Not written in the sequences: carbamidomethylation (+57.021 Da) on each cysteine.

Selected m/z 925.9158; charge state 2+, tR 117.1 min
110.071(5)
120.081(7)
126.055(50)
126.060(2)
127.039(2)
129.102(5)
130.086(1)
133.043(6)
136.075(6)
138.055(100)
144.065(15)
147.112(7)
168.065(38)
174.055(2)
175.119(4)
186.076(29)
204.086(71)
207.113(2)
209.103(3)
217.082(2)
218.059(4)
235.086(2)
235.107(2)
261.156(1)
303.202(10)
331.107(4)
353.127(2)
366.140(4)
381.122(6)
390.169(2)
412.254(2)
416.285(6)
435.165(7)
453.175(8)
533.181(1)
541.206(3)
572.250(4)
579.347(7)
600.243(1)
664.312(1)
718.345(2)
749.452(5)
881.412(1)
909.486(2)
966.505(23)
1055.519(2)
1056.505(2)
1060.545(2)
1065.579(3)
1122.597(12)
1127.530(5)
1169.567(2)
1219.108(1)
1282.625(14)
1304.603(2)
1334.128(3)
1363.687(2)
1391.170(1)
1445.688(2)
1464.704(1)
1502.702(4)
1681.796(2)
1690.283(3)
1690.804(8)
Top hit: STCGYCGVGCGLYIGVK, probability 99%
PTMs: only the fixed ones | Theoretical neutral mass: 1849.8161 Da | Precursor mass error: +0.5 ppm | Bonds covered: 12 of 16 | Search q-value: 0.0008 | Neutral mass: 1849.817 Da
Marked peaks: [(129.102, "y1-18"), (130.086, "y1-17"), (133.043, "imm. C(cam)"), (136.075, "imm. Y"), (147.112, "y1"), (303.202, "y3"), (331.107, "b3-18"), (416.285, "y4"), (579.347, "y5"), (749.452, "y7"), (909.486, "y8"), (966.505, "y9"), (1065.579, "y10"), (1122.597, "y11"), (1282.625, "y12"), (1445.688, "y13"), (1502.702, "y14")]

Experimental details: Experimental condition: organism: microbial mat metagenome (Epsilon- and Gammaproteobacteria); material: filamentous microbial biofilm; setting: shallow-water marine gas vent, about 3 m depth; extract: total protein, Laemmli buffer and urea, in-gel trypsin digest; method: label-free nanoLC-MS/MS, C18, Q Exactive HF, data-dependent acquisition. The proteins underwent trypsin digestion.